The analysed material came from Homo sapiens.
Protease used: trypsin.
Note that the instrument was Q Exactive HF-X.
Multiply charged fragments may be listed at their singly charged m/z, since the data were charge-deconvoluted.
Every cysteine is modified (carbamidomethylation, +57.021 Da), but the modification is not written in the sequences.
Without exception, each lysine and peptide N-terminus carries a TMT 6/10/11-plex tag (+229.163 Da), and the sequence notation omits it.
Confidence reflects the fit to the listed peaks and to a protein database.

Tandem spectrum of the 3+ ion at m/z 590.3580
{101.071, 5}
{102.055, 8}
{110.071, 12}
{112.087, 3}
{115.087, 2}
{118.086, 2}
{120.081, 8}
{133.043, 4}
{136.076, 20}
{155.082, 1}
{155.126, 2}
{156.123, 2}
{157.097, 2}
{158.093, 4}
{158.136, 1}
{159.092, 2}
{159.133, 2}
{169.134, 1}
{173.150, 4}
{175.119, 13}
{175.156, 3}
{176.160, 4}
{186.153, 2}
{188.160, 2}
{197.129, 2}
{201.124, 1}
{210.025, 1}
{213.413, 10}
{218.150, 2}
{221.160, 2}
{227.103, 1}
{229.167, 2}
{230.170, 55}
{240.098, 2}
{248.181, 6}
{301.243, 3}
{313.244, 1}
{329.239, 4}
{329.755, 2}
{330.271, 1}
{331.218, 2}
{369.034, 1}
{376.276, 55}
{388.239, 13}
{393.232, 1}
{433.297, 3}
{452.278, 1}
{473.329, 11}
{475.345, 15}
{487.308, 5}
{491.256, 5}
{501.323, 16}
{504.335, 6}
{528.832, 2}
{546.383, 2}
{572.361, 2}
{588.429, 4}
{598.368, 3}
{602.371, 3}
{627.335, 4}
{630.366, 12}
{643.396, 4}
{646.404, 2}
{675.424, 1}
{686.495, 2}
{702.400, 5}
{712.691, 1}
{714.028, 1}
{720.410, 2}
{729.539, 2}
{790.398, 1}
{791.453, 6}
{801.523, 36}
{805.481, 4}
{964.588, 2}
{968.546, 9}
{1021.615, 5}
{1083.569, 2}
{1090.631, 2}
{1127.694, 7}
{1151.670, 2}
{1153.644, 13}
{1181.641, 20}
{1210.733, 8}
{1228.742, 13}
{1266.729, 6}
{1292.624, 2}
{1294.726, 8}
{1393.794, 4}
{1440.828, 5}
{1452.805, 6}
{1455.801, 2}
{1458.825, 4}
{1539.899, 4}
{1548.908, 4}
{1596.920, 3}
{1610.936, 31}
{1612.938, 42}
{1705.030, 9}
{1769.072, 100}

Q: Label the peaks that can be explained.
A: y1 +K 376.276, y2 +V 475.345, y3 +I 588.429, y5 +GC 805.481, y6 +Y 968.546, y7 +D 1083.569, y8 +K 1440.828, b1 +V 329.239, b2 +K 686.495, b3 +D 801.523, b4 +Y 964.588, b5 +G 1021.615, b6 +C 1181.641, b7 +I 1294.726, b8 +V 1393.794, a1 301.243, a6 1153.644, a7 1266.729, precursor 1769.072, imm C(cam) 133.043, imm Y 136.076, intact tag 230.170

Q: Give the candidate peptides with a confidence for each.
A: VKDYGCIVK
Chance of being right: 99%

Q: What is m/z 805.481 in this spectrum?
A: Peak m/z 805.481 -> y5: the last 5 residues (GCIVK), charge 1+.

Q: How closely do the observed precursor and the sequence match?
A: Calculated m/z 590.3581 implies an error of -0.2 ppm.

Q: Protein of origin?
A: Protein RRP5 homolog (PDCD11, Q14690), residues 552 to 560.